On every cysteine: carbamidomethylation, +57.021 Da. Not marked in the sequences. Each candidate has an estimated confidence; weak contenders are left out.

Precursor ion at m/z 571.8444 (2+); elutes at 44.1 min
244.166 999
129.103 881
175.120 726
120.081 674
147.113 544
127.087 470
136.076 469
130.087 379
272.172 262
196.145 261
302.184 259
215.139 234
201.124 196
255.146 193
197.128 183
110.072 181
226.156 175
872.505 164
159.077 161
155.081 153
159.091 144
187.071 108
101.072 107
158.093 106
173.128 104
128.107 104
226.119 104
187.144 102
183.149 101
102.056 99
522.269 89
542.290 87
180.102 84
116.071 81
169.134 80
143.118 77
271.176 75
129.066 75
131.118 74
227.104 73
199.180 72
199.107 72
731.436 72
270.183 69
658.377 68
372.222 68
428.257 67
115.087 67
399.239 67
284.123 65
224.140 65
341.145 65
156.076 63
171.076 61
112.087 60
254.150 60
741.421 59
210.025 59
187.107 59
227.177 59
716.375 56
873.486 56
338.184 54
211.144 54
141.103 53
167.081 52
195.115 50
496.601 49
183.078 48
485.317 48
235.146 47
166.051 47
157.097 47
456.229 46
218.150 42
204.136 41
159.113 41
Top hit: VK[+43.0058]TLISVDPK
Confidence: weak, 45%
Other contenders: [+43.0058]-VKTLISVDPK [weak, 45%]
The doubt is over which residue is modified.
From protein: Uncharacterized protein (PTTT1_LOCUS11677, A0A8J9SYW5) | Location: 2-11 | Neutral mass: 1141.674 Da
Identified fragments, taking the likeliest candidate: 129.103 [y1-18]; 130.087 [y1-17]; 147.113 [y1]; 226.156 [y2-18]; 244.166 [y2]; 254.150 [b2-17]; 271.176 [b2]; 372.222 [b3]; 658.377 [y6]; 872.505 [y8]

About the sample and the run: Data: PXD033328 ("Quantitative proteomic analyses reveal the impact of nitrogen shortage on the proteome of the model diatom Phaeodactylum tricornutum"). Biological source: Phaeodactylum tricornutum. Experimental condition: strain: Pt1 CCMP2561; material: cells; time: 7 days. Proteins were proteolysed with trypsin. Acquisition: HCD on Q Exactive HF.